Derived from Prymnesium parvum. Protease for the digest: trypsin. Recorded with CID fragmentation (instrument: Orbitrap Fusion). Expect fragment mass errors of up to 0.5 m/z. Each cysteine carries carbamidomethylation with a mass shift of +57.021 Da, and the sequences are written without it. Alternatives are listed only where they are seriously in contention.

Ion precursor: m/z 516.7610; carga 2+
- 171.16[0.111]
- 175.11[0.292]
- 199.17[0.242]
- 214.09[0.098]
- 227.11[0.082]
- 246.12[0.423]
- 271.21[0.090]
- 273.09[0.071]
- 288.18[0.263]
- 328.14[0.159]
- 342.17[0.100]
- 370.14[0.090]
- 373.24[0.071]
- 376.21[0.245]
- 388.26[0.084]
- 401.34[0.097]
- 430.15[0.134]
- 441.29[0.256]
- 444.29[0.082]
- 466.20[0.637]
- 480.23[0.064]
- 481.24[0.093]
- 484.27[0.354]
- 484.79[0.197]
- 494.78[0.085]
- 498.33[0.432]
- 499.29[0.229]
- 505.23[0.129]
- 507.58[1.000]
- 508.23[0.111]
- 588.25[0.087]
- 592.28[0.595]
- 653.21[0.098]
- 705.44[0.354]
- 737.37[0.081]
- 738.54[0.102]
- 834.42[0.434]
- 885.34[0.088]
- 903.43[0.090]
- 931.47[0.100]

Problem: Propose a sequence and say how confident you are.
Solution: TPELSETQK
Confidence: near certain

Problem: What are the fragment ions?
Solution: 376.21 is y3 | 505.23 is y4 | 592.28 is y5 | 705.44 is y6 | 834.42 is y7 | 931.47 is y8 | 466.20 is y8++ | 199.17 is b2 | 328.14 is b3 | 441.29 is b4 | 171.16 is a2 | 507.58 is precursor-H2O++

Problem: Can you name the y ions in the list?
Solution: y3, y4, y5, y6, y7 and y8.